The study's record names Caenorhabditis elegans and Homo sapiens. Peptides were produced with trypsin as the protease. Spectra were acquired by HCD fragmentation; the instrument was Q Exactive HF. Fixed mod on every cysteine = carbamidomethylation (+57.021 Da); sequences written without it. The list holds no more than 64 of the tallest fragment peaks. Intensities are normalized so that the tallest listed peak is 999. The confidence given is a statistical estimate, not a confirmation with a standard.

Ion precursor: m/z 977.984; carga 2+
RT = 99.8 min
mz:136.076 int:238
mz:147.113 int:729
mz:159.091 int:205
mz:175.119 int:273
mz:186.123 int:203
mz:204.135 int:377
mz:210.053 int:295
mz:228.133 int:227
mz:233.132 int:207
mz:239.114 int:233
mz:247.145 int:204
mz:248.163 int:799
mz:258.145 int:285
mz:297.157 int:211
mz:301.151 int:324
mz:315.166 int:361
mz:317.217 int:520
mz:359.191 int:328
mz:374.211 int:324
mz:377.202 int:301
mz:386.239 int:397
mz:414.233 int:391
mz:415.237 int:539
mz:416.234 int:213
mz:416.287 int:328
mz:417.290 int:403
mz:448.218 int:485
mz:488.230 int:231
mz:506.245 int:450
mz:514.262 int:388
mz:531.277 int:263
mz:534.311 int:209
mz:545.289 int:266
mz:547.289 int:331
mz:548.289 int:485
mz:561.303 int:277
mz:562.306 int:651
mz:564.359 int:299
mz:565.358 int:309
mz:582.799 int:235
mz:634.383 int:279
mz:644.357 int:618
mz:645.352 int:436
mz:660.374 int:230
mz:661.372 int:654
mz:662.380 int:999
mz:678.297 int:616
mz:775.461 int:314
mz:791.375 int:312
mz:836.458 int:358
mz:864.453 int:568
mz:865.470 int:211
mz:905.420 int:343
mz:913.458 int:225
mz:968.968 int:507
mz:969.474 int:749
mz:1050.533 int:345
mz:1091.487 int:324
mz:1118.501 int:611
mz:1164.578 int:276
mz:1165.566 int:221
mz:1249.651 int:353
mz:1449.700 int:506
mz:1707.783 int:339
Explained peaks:
147.113 y1 +K
248.163 y2 +T
377.202 y3 +E
506.245 y4 +E
678.297 y6 +GD
791.375 y7 +I
905.420 y8 +N
1091.487 y9 +W
913.458 y16^2+
514.262 b4
864.453 b8
1050.533 b9 +W
1164.578 b10 +N
582.799 b10^2+
1449.700 b13 +IGD
1707.783 b15 +EE
359.191 y3-H2O
488.230 y4-H2O
836.458 a8
968.968 parent-H2O^2+
969.474 parent-NH3^2+
159.091 immonium W
Peptide: EIRDGPPVWNIGDEETK
Estimated probability: 99%
Mods: none | Share of listed intensity explained: 38% | Bond coverage: 10 of 16 | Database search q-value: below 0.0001 | From protein: Fatty acid synthase (fasn-1, P91871) | Residues the ladder does not order: I2-D4, G5-V8, G12-D13